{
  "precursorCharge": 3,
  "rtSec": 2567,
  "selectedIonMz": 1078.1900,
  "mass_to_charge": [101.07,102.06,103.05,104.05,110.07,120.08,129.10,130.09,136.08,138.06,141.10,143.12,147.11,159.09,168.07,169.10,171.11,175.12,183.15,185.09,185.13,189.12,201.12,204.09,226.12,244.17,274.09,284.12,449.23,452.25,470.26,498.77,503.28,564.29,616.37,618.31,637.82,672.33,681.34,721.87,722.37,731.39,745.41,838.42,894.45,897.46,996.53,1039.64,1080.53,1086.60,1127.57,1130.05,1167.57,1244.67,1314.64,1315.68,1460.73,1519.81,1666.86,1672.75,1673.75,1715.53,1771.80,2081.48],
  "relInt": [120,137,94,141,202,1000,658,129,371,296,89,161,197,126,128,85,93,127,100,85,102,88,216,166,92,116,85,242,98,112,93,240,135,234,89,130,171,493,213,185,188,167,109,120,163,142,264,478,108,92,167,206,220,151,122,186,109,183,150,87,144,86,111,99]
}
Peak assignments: 147.11 = y1, 618.31 = y5, 731.39 = y6, 894.45 = y7, 1080.53 = y8, 1167.57 = y9, 1314.64 = y10, 1672.75 = y13, 897.46 = b7, 449.23 = b7(2+), 996.53 = b8, 498.77 = b8(2+), 1127.57 = b9, 564.29 = b9(2+), 637.82 = b10(2+), 681.34 = b11(2+), 1460.73 = b12, 129.10 = y1-H2O, 130.09 = y1-NH3, 672.33 = b11-H2O(2+), 721.87 = b12-H2O(2+), 102.06 = imm E, 104.05 = imm M, 110.07 = imm H, 120.08 = imm F, 136.08 = imm Y, 159.09 = imm W, 722.37 = b12-H2O(2+) M+1, 1673.75 = y13 M+1
Interpretation: HIDREFVVMFSVVDENFSWYLEDNIK isolated at M+1 - 90%
Modifications: none | Chemical formula: C149H215N35O44S | Calculated monoisotopic mass: 3230.5383 Da | Intensity explained: 57% | Backbone bonds with an ion: 14 of 25 | Protein: Ceruloplasmin (CP, P00450) | Location: 212-237 | Species: Homo sapiens | Measured neutral mass: 3231.548 Da (M+1 peak) | Order not fixed by the main ion series: H1-V7, D14-N16, E22-I25

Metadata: The sample material stems from Homo sapiens. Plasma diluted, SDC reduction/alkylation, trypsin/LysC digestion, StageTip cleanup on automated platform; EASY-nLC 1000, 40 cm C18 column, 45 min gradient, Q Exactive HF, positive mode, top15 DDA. Recorded for this sample: material: blood plasma; clinical group: obesity; extract: undepleted plasma digest. enzyme=trypsin. Ion dissociation was performed by HCD.